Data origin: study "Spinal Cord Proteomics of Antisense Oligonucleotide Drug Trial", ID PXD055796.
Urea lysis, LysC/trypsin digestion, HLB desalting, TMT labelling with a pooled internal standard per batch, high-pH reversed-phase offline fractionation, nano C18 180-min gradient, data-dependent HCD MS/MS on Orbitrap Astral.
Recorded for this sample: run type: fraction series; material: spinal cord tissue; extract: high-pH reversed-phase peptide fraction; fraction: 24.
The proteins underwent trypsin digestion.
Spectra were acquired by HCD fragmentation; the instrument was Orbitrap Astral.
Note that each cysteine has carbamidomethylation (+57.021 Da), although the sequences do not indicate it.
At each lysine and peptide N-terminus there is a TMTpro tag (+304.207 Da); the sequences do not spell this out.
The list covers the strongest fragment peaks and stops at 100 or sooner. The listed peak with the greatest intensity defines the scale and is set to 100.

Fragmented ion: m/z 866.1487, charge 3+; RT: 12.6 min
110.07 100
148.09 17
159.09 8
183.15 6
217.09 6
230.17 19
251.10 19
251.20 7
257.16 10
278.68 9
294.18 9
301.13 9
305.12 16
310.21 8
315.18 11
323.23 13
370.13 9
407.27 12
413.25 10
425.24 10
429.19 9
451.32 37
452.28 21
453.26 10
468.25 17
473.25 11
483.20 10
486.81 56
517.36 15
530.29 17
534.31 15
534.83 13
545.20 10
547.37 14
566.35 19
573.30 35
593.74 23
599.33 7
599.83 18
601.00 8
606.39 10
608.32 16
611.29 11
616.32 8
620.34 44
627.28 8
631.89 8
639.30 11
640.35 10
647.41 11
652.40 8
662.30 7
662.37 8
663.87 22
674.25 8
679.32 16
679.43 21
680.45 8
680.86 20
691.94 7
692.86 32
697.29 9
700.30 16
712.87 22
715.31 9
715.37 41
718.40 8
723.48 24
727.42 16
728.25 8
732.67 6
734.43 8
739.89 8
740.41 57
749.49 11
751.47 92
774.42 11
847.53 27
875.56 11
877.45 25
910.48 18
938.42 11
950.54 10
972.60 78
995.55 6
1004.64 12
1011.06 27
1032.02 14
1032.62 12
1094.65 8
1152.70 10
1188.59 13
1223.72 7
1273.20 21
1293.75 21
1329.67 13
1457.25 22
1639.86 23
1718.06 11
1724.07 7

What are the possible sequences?
FSLVPM[+15.9949]EHYSLPPVIDK (99%)

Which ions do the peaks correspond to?
110.07 H immonium, 751.47 b4, 972.60 y6, 486.81 y6^2, 451.32 y1, 712.87 b9^2, 679.43 y3, 452.28 b1, 566.35 y2, 534.83 y7-NH3^2, 875.56 y5, 425.24 int(PVID), 294.18 int(PPV), 310.21 int(LVP), 652.40 b3, 995.55 b6

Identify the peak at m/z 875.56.
m/z 875.56 is due to y5, that is, the last 5 residues (PVIDK), charge 1+.

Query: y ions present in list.
y1, y2, y3, y5 and y6.

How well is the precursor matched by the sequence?
-1.0 ppm, based on a calculated m/z of 866.1495.

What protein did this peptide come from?
Intermembrane lipid transfer protein VPS13C (VPS13C, Q709C8), residues 1790 to 1806.